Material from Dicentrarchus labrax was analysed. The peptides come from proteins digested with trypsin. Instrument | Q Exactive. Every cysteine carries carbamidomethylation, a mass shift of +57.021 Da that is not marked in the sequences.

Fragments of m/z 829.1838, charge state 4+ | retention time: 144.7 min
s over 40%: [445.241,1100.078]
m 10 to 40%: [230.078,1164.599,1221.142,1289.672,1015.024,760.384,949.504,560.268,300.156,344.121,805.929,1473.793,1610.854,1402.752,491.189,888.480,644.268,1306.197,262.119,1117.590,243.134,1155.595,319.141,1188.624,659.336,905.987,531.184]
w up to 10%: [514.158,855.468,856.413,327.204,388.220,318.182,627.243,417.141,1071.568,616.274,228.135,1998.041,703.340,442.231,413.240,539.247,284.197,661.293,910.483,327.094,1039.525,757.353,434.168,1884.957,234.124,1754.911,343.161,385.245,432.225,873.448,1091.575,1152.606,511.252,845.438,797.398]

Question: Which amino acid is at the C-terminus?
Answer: K, that is, lysine.

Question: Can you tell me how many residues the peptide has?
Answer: The peptide has 32 residues.

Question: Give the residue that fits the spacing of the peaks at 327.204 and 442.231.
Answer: Between the peaks lies a gap of 115.027, matching aspartate (D), for which the residue mass is 115.027.

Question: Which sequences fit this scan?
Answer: {"VINDNFGIIEGLMSTVHAITATQKTVDGPSGK": 0.99}

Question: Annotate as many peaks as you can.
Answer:
| m/z | ion |
|---|---|
| 445.24 | y5 |
| 1100.08 | y22++ |
| 230.08 | internal-ND |
| 1164.60 | y23++ |
| 1221.14 | y24++ |
| 1289.67 | y13 |
| 1015.02 | y20++ |
| 760.38 | y8 |
| 949.50 | y19++ |
| 560.27 | y6 |
| 300.16 | internal-IEG |
| 344.12 | internal-NDN |
| 805.93 | y16++ |
| 1473.79 | y15 |
| 1610.85 | y16 |
| 1402.75 | y14 |
| 491.19 | internal-NDNF |
| 888.48 | y9 |
| 1306.20 | y26++ |
| 262.12 | internal-NF |
| 1117.59 | y11 |
| 243.13 | internal-IE |
| 1155.60 | y23-H2O++ |
| 319.14 | internal-NFG |
| 1188.62 | y12 |
| 659.34 | y7 |
| 905.99 | y18++ |
| 855.47 | y17++ |
| 856.41 | b8-NH3 |
| 327.20 | b3 |
| 388.22 | y4 |
| 318.18 | internal-FGI |
| 1071.57 | y21++ |
| 228.14 | internal-IN |
| 703.34 | b6 |
| 442.23 | b4 |
| 413.24 | internal-GIIE |
| 539.25 | b5-NH3 |
| 284.20 | internal-GII |
| 434.17 | internal-DNFG |
| 234.12 | internal-NF-CO |
| 343.16 | internal-IND |
| 432.23 | internal-NFGI |
| 873.45 | b8 |